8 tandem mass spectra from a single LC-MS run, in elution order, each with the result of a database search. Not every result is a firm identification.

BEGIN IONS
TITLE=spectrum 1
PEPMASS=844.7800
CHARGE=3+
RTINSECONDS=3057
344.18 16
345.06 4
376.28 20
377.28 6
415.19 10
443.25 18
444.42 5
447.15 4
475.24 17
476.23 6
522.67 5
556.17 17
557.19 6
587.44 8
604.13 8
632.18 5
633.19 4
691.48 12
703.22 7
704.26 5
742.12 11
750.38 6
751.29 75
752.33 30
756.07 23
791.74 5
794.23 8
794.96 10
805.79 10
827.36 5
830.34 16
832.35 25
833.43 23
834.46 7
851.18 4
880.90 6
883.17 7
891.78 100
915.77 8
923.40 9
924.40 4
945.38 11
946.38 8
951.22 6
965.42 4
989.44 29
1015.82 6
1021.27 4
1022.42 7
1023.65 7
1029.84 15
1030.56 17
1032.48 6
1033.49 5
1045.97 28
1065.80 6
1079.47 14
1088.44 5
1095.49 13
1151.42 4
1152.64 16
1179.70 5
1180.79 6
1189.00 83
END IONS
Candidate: [+229.1629]-NVIFEISPTEEVGDFEVK[+229.1629] + a sodium ion in place of a proton (+21.982 Da) (site open), fairly confident
Labelled peaks: b(1) at 344.18, y(1) or y(4) 2+ at 376.28, a(2) at 415.19, b(2) at 443.25, b(2) 13C at 444.42, y(2) at 475.24, y(2) 13C at 476.23, b(3) at 556.17, b(3) 13C at 557.19, b(10) 2+ at 691.48, b(4) at 703.22, y(4) at 751.29, y(4) 13C at 752.33, b(11) 2+ at 756.07, y(12) 2+ at 794.23, b(12) 2+ at 805.79, b(5) at 832.35, b(14) 2+ at 891.78, y(14) 2+ at 915.77, y(6) at 923.40, y(6) 13C at 924.40, b(6) at 945.38, b(6) 13C at 946.38, y(15) 2+ at 989.44, y(7) at 1022.42, b(16) 2+ at 1029.84, b(7) at 1032.48, y(16) 2+ at 1045.97, b(17) 2+ at 1079.47, y(17) 2+ at 1095.49, y(8) at 1151.42

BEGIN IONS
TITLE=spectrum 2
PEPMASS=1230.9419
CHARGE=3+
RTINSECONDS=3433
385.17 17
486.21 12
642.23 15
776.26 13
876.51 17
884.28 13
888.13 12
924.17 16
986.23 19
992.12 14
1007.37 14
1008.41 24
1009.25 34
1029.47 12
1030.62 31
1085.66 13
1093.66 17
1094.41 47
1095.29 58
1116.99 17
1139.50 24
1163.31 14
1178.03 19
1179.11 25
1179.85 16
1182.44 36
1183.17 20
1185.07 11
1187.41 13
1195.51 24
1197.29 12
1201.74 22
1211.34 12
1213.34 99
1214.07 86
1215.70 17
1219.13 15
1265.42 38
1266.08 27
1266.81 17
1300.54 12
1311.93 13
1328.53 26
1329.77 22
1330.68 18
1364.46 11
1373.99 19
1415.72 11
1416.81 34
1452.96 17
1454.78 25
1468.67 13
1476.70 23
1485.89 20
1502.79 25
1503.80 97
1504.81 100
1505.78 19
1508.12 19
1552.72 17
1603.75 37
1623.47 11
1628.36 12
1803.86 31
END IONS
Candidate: [+229.1629]-AQQTELEWISSPPNGWEEISGLDENYTPIR as its M+2 isotope, leaning / [+229.1629]-AQQTELEWISSPPNGWEEISGLDEN[+0.9840]YTPIR as its M+1 isotope, doubtful / [+229.1629]-AQQTELEWISSPPN[+0.9840]GWEEISGLDENYTPIR as its M+1 isotope, doubtful
Labelled peaks, taking the likeliest candidate: y(3) at 385.17, y(4) at 486.21, y(8) at 1007.37, b(7) at 1029.47, y(19) 2+ at 1094.41, b(19) 2+ at 1213.34, b(8) at 1215.70, b(9) at 1328.53, b(10) at 1415.72, b(24)-H2O 2+ at 1454.78, b(11) at 1502.79

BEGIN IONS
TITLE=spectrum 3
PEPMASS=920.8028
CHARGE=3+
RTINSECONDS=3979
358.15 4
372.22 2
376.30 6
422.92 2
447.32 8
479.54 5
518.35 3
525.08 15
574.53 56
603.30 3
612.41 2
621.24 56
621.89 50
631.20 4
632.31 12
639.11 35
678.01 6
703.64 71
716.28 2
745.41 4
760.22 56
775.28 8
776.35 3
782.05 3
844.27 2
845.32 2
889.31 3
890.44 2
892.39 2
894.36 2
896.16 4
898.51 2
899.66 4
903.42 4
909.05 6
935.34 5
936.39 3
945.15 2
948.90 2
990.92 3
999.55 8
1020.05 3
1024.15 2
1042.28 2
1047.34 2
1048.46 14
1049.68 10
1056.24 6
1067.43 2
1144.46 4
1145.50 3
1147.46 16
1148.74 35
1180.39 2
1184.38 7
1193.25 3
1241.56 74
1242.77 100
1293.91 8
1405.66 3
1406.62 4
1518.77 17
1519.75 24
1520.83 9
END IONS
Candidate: [+229.1629]-WMEVC[+57.0215]LVEELPPTTELEEGLR as its M+1 isotope, confident
Explained intensity: 43%
Backbone bonds with an ion: 11 of 20
Residues whose order the peaks leave open: W1-V4, E17-R21
Labelled peaks: b(6) 2+ at 525.08, b(7) 2+ at 574.53, y(5) at 603.30, y(11) 2+ at 621.24, y(12) 2+ at 678.01, y(6) at 716.28, b(10) 2+ at 760.22, b(4) at 775.28, b(4) 13C at 776.35, y(7) at 845.32, b(13)-H2O 2+ at 898.51, b(5) at 935.34, b(5) 13C at 936.39, b(14)-H2O 2+ at 948.90, y(9) at 1047.34, b(6) at 1048.46, y(10) at 1144.46, y(10) 13C at 1145.50, b(7) at 1147.46, y(11) at 1241.56, b(9) at 1405.66, b(10) at 1518.77

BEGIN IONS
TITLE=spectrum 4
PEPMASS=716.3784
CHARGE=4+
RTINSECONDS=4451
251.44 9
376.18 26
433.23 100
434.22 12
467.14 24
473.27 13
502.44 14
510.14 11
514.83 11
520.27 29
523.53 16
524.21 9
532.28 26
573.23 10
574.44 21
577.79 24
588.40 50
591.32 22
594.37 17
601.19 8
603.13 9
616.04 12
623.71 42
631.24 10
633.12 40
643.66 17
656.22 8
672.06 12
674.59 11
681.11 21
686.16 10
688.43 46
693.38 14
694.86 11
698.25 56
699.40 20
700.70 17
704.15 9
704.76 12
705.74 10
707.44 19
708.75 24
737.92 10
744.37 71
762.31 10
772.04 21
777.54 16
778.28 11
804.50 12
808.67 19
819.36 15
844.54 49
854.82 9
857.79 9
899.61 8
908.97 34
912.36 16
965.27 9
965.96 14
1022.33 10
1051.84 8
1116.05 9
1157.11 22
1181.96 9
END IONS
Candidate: not identified

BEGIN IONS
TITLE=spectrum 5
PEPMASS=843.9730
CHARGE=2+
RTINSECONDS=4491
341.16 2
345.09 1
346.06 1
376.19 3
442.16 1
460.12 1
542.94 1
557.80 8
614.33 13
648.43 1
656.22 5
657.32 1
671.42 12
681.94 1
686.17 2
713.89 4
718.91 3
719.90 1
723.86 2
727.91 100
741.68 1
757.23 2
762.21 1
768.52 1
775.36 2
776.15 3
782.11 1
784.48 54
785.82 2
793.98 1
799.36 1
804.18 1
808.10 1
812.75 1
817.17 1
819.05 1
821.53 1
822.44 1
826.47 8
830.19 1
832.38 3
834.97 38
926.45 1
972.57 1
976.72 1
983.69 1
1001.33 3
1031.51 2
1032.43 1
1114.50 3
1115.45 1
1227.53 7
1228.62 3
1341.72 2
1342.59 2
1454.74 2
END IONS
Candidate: [+229.1629]-DPTLTDELLNILT, confident
Precursor error: +1.4 ppm
Explained intensity: 22%
Backbone bonds with an ion: 6 of 12
Residues whose order the peaks leave open: D1-L4, D6-E7, L9-N10, L12-T13
Labelled peaks: y(11)-H2O 2+ or b(9) 2+ at 614.33, b(4) at 656.22, b(4) 13C at 657.32, b(5) at 757.23, precursor-H2O 2+ at 834.97, b(7) at 1001.33, b(8) at 1114.50, b(8) 13C at 1115.45, b(10) at 1341.72, b(11) at 1454.74

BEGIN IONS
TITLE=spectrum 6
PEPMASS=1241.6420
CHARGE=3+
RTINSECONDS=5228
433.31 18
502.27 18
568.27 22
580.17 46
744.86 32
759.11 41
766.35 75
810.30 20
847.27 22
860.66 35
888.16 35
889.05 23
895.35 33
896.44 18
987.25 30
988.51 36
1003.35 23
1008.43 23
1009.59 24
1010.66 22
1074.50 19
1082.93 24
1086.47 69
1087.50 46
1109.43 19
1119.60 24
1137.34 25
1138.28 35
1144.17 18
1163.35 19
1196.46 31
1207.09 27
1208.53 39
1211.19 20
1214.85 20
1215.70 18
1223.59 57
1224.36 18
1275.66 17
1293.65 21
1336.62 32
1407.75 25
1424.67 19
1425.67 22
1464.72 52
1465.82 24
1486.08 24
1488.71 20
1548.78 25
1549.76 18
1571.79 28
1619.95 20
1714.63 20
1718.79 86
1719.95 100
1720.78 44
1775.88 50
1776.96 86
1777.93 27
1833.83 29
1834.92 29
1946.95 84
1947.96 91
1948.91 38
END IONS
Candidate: [+229.1629]-EESLAEVVC[+57.0215]LEMVDLPLTGAQAELEGEFGK[+229.1629] as its M+1 isotope, confident
Explained intensity: 52%
Backbone bonds with an ion: 16 of 29
Residues whose order the peaks leave open: E1-V8, C9-E11, P16-T18, G26-E27, G29-K30
Labelled peaks: y(2) at 433.31, y(3) at 580.17, b(11) 2+ at 744.86, y(5) at 766.35, b(12) 2+ at 810.30, y(15) 2+ or b(6) at 888.16, y(6) at 895.35, y(6) 13C at 896.44, y(7) at 1008.43, b(8) at 1086.47, b(8) 13C at 1087.50, y(9) at 1208.53, b(22) 2+ at 1293.65, y(10) at 1336.62, y(11) at 1407.75, y(12) at 1464.72, y(12) 13C at 1465.82, b(11) at 1488.71, b(27) 2+ at 1571.79, b(13) at 1718.79, b(13) 13C at 1719.95, y(15) at 1775.88, b(14) at 1833.83, b(14) 13C at 1834.92, b(15) at 1946.95, b(15) 13C at 1947.96

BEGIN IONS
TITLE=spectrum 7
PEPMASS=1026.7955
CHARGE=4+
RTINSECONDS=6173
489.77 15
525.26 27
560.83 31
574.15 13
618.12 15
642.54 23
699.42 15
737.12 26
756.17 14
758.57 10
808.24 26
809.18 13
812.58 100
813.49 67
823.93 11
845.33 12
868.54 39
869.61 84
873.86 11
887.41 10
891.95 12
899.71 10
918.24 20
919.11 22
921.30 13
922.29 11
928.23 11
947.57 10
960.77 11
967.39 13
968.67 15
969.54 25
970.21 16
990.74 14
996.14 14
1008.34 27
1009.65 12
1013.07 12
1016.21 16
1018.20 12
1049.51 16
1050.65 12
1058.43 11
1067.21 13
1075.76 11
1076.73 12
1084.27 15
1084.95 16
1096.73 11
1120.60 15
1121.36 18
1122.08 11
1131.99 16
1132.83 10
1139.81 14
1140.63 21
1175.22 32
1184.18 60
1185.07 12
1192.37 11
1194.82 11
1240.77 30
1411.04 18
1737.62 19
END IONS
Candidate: [+229.1629]-C[+57.0215]ALYALGAAYLNLISQLTTVPAFC[+57.0215]Q[+0.9840]HIHEVIETR as its M+1 isotope, tentative / [+229.1629]-C[+57.0215]ALYALGAAYLNLISQLTTVPAFC[+57.0215]QHIHEVIETR as its M+2 isotope, doubtful / [+229.1629]-C[+57.0215]ALYALGAAYLN[+0.9840]LISQLTTVPAFC[+57.0215]QHIHEVIETR as its M+1 isotope, doubtful / [+229.1629]-C[+57.0215]ALYALGAAYLNLISQ[+0.9840]LTTVPAFC[+57.0215]QHIHEVIETR as its M+1 isotope, doubtful
Labelled peaks, taking the likeliest candidate: b(9) 2+ at 560.83, b(3) at 574.15, b(4) at 737.12, b(5) at 808.24, b(5) 13C at 809.18, b(13) 2+ at 812.58, y(14) 2+ at 869.61, b(6) at 921.30, y(16) 2+ at 969.54, b(8) at 1049.51, b(8) 13C at 1050.65, y(18) 2+ at 1076.73, b(9) at 1120.60, y(19) 2+ at 1140.63, y(20) 2+ at 1184.18, y(21) 2+ at 1240.77, y(24) 2+ at 1411.04, y(14) at 1737.62

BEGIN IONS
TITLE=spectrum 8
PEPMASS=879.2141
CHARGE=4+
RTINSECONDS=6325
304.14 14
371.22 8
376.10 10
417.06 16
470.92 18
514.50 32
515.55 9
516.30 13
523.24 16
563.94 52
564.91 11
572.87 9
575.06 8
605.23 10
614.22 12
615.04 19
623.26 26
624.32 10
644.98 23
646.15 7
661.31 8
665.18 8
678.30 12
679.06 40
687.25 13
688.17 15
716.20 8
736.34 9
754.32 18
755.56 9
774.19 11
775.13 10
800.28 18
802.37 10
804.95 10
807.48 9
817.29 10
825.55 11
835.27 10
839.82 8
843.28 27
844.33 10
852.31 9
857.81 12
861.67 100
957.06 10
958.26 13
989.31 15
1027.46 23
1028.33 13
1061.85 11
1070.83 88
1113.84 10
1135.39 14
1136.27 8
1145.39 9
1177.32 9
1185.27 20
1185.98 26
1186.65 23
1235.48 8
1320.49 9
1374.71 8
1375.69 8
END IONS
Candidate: [+229.1629]-SPSWISASVTEPLEQVEAEAALLTEEVLER as its M+1 isotope, fairly confident
Explained intensity: 26%
Backbone bonds with an ion: 11 of 29
Residues whose order the peaks leave open: S1-W4, S6-A7, S8-V9, T10-E11, P12-A18, A20-T24, E29-R30
Labelled peaks: y(2) at 304.14, y(3) at 417.06, y(4) at 516.30, b(4) at 687.25, y(6) at 774.19, b(5) at 800.28, b(7) at 958.26, b(8)-H2O at 1027.46, b(8)-H2O 13C at 1028.33, b(18) 2+ at 1070.83, b(19) 2+ at 1135.39, y(21) 2+ at 1185.27, b(11) at 1374.71, b(11) 13C at 1375.69

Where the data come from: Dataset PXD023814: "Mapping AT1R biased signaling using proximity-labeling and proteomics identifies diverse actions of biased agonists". The sample was obtained from Homo sapiens. Experimental condition: material: cells (streptavidin-enriched proximity-labeled proteins); genotype: doxycycline-inducible AT1R-APEX overexpression; extract: biotin-streptavidin enrichment; method: TMT multiplexed labeling, Orbitrap. The protease used was trypsin. Tandem mass spectra were obtained by CID. MS2 resolution: low (0.5 m/z tolerance).